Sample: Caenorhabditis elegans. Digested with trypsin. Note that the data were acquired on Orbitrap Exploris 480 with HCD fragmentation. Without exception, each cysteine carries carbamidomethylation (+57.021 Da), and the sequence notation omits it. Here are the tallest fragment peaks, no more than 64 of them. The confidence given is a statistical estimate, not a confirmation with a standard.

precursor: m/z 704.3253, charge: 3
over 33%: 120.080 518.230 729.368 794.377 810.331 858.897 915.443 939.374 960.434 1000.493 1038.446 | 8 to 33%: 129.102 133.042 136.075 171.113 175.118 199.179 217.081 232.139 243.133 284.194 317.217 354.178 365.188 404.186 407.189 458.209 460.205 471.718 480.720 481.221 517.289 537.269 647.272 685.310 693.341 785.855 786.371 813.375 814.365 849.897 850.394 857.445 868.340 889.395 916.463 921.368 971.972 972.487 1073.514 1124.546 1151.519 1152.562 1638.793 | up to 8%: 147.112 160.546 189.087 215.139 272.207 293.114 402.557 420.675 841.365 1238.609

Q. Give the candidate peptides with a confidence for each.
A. SEKDPQQFIVEYENGDGR
P(correct): 0.99

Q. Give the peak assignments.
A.
mz,ion
120.080,immonium F
136.075,immonium Y
175.118,y1
189.087,a2
217.081,b2
232.139,y2
354.178,internal PQQ
404.186,y4
407.189,b7 2+
460.205,b4
471.718,b8-H2O 2+
480.720,b8 2+
518.230,y5
537.269,b9 2+
647.272,y6
685.310,b6
810.331,y7
813.375,b7
921.368,y8-H2O
939.374,y8
960.434,b8
1038.446,y9
1073.514,b9
1151.519,y10